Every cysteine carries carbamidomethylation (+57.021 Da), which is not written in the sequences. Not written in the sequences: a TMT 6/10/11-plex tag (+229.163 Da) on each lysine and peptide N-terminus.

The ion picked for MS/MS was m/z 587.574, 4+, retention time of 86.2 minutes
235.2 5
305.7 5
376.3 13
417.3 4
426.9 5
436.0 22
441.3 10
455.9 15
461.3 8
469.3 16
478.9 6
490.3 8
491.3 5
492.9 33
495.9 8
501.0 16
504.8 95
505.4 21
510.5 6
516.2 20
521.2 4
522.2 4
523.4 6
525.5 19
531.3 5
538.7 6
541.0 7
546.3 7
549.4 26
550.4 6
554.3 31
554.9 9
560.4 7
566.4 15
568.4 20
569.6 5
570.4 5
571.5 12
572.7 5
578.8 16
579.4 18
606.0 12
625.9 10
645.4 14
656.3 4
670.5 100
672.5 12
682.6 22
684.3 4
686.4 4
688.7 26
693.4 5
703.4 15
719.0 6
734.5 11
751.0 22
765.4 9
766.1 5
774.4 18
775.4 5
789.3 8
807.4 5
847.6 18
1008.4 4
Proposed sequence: PNPPVLHIIEPHEVEQNR
Certainty: secure, 99%
Lower-ranked matches: n/a
PTMs: only the fixed ones
Elemental formula: C102[13C]4H168N29[15N]O30
Matched intensity: 52%
Bond coverage: 12 of 17
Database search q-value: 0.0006
What each peak is:
417.3  y3
441.3  b2
492.9  b7(2+)
501.0  y12(3+)
504.8  y8(2+)
521.2  b3-NH3
525.5  b12(3+)
546.3  y4
549.4  b8(2+)
606.0  b9(2+)
625.9  y10(2+)
645.4  y5
670.5  b10(2+)
682.6  y11(2+)
719.0  b11(2+)
734.5  b5
751.0  y12(2+)
774.4  y6
775.4  y6 isotope
807.4  y13(2+)
847.6  b6
1008.4  y8

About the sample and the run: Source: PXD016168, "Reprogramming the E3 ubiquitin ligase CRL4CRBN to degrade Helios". The sample originates from Homo sapiens. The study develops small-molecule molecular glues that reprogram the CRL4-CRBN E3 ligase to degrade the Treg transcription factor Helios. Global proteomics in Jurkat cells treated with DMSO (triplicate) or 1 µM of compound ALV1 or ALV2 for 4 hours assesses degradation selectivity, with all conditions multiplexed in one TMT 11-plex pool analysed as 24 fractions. Urea lysis, reduction/alkylation, methanol/chloroform precipitation, LysC/trypsin digestion, TMT 11-plex labelling, high-pH reversed-phase fractionation into 24 pooled fractions; nanoLC 190 min gradient on Orbitrap Fusion Lumos. Experimental condition: run type: fraction series; strain: Jurkat; material: cells; health: T-cell acute lymphoblastic leukemia cell line; time: 4 hours; tmt channels: vehicle (DMSO) x3, ALV1 1 µM, ALV2 1 µM; fraction: 8. Digested with trypsin. MS/MS on Orbitrap Fusion Lumos, fragmentation by CID. The fragment scans are low resolution (about ±0.5 m/z).